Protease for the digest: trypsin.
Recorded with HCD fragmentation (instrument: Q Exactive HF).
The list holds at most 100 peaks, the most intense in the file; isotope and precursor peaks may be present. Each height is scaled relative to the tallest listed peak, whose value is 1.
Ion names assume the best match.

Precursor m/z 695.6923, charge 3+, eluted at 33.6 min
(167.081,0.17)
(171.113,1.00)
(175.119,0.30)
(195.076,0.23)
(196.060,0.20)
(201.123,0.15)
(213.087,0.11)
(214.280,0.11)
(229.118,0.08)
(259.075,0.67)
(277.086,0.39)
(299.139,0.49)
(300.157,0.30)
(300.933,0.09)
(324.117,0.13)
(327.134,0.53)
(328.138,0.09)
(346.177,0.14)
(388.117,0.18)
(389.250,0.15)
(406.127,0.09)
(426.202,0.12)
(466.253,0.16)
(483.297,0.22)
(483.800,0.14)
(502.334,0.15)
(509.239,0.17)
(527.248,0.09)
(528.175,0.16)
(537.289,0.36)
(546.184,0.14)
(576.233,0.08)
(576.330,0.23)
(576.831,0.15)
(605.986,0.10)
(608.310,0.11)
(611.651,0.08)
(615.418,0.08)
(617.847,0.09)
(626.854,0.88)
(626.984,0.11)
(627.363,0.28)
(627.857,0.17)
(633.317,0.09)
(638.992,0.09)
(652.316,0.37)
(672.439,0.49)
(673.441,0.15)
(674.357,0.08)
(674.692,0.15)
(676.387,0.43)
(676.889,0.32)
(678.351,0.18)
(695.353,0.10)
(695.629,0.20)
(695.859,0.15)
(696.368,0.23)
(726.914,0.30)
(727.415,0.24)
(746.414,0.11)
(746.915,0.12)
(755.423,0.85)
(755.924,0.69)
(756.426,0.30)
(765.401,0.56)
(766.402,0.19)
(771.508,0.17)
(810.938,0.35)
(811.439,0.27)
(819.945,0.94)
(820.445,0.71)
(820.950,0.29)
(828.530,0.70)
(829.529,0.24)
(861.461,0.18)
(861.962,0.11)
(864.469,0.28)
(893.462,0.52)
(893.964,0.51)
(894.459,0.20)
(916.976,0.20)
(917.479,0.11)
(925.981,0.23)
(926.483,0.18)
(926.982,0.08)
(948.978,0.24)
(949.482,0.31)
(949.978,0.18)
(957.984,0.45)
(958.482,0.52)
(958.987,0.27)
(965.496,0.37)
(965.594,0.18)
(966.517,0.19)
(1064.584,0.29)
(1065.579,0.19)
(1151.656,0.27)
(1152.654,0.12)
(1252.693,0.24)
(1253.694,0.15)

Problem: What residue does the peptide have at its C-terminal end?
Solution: R, arginine.

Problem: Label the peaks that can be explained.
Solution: b2 at 171.113; y1 at 175.119; int TV at 201.123; int VE at 229.118; int EM(+15.99)-H2O at 259.075; int EM(+15.99) at 277.086; b3 at 300.157; int EM(+15.99)E-H2O at 388.117; y2 at 389.250; int EM(+15.99)E at 406.127; y8²⁺ at 483.297; y8²⁺ iso1 at 483.800; y3 at 502.334; b5 at 576.233; y10²⁺ at 576.330; y10²⁺ iso1 at 576.831; y4 at 615.418; y11-H2O²⁺ at 617.847; y11²⁺ at 626.854; y17³⁺ at 638.992; y5 at 672.439; y5 iso1 at 673.441; parent-CH4SO³⁺ at 674.357; parent-CH4SO³⁺ iso1 at 674.692; y12²⁺ at 676.387; y12²⁺ iso1 at 676.889; y13²⁺ at 726.914; y13²⁺ iso1 at 727.415; y14-H2O²⁺ at 746.414; y14-NH3²⁺ at 746.915; y14²⁺ at 755.423; y14²⁺ iso1 at 755.924; y14²⁺ iso2 at 756.426; y6 at 771.508; y15-H2O²⁺ at 810.938; y15-H2O²⁺ iso1 at 811.439; y15²⁺ at 819.945; y15²⁺ iso1 at 820.445; y15²⁺ iso2 at 820.950; y7 at 828.530; y7 iso1 at 829.529; y16-CH4SO²⁺ at 861.461; y16-CH4SO²⁺ iso1 at 861.962; y16²⁺ at 893.462; y16²⁺ iso1 at 893.964; y16²⁺ iso2 at 894.459; y17-CH4SO²⁺ at 925.981; y17-CH4SO²⁺ iso1 at 926.483; y17-CH4SO²⁺ iso2 at 926.982; y17-H2O²⁺ at 948.978; y17-H2O²⁺ iso1 at 949.482; y17-H2O²⁺ iso2 at 949.978; y17²⁺ at 957.984; y17²⁺ iso1 at 958.482; y17²⁺ iso2 at 958.987; y8 at 965.594; y10 at 1151.656; y10 iso1 at 1152.654; y11 at 1252.693; y11 iso1 at 1253.694

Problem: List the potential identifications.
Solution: AVEM(+15.99)EGTVTGEHGVGLIK(+86.04)R
Certainty: 0.90
Also possible: none